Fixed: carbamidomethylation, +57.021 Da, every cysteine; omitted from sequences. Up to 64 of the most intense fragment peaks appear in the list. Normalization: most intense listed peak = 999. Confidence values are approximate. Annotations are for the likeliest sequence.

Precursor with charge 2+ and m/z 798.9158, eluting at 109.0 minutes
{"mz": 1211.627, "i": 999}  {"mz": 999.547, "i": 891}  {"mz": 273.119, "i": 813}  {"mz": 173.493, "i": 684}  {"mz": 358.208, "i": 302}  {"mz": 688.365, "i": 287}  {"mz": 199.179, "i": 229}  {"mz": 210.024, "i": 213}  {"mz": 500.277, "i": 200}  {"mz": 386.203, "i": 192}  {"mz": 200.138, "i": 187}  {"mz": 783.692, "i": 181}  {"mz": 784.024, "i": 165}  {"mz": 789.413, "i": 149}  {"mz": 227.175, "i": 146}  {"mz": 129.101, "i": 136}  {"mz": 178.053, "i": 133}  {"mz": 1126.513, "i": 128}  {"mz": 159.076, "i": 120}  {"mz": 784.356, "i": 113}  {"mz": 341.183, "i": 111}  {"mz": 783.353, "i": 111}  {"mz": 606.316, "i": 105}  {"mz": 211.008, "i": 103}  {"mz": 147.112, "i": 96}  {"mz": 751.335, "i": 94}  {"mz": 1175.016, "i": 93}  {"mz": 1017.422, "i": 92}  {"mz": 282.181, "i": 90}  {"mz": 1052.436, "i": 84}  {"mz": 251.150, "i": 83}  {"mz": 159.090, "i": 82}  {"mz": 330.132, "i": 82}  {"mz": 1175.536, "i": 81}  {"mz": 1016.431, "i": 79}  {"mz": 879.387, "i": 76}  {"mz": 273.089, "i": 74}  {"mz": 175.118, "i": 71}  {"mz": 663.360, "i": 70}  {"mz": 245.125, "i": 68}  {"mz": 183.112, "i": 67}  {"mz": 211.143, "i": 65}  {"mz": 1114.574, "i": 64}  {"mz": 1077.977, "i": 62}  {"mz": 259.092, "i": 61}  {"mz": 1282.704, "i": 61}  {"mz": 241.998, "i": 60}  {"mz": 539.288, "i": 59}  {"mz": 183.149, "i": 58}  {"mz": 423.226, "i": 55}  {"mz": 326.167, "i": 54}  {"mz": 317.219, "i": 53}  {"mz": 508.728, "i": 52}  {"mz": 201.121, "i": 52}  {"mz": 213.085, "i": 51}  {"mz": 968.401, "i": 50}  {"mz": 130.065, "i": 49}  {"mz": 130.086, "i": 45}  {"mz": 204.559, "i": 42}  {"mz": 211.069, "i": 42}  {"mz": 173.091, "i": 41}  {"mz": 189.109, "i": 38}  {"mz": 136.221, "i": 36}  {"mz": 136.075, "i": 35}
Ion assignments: 175.118 (y1); 688.365 (y6); 789.413 (y7); 999.547 (y9); 500.277 (y9 2+); 1114.574 (y10); 1211.627 (y11); 606.316 (y11 2+); 159.076 (b2); 273.119 (b3); 386.203 (b4); 358.208 (y3-NH3); 245.125 (a3); 183.112 (internal SI-H2O); 183.149 (internal IP-CO); 201.121 (internal SI); 211.143 (internal IP); 213.085 (internal PD); 423.226 (internal IPDP)
First choice: SANIPDPLTPSESIR - almost certain
Chemical formula: C68H113N19O25; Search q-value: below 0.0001; From protein: Dedicator of cytokinesis protein 10 (Dock10, Q8BZN6); Species: Mus musculus

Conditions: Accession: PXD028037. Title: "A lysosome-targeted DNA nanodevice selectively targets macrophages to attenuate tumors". Taxon: Mus musculus. Digestion: trypsin. Instrument used: Orbitrap Fusion Lumos. Fragmentation used: HCD.